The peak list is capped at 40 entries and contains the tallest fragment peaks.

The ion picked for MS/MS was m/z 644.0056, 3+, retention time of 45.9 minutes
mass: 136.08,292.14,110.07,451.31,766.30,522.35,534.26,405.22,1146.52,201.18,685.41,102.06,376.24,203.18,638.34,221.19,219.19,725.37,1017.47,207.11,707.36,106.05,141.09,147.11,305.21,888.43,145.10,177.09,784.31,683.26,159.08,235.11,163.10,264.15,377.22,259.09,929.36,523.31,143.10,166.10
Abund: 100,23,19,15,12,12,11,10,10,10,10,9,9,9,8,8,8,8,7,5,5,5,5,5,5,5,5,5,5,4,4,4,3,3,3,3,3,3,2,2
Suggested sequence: [iTRAQ8plex]-AFDSYEEVYAK[iTRAQ8plex], firm, 99%
Elemental formula: C75[13C]14H132N18[15N]2O27
Precursor mass error: -1.6 ppm
Explained intensity: 57%
Cleavages seen: 10 of 10
Residues the ladder does not order: none
Assigned peaks:
- imm E, 102.06
- imm Y, 136.08
- int(YA-CO), 207.11
- int(YA), 235.11
- int(EE), 259.09
- whole tag, 305.21
- b1, 376.24
- y1, 451.31
- y2, 522.35
- b2, 523.31
- b3, 638.34
- y3, 685.41
- b4-H2O, 707.36
- b4, 725.37
- b5, 888.43
- b6, 1017.47
- b7, 1146.52

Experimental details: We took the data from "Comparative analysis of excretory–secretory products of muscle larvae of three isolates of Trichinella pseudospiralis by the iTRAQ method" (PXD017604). In terms of species, the sample is from Trichinella pseudospiralis. ES proteins digested enzymatically, labelled with iTRAQ (113/117 USA, 114/118 AUS, 115/119 RUS), pooled and fractionated; LC-MS/MS on Q Exactive. Enzyme: trypsin. Acquisition was done on Q Exactive.